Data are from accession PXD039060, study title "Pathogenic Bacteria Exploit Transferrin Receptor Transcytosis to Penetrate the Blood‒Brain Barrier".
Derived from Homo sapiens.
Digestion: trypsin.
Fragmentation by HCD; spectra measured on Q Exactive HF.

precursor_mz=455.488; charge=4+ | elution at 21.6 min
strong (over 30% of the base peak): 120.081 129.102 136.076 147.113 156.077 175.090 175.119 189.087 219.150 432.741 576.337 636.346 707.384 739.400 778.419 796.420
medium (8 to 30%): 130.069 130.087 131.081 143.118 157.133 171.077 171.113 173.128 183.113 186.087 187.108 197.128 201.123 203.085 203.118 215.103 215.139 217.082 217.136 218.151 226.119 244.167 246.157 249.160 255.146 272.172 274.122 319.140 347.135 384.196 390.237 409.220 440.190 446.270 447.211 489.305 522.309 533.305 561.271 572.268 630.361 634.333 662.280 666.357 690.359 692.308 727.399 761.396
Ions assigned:
120.081 immonium F
129.102 y1-H2O
147.113 y1
727.399 y7
130.087 y1-NH3
572.268 b5
226.119 b2-H2O
Candidate sequences:
* KDVNDTGSFKPPEVASK (0.60)
* VPGGEDKSINAFRETAK (0.10)
* something else (0.30)
Different peptides fit this precursor.
Observed mass: 1817.923 Da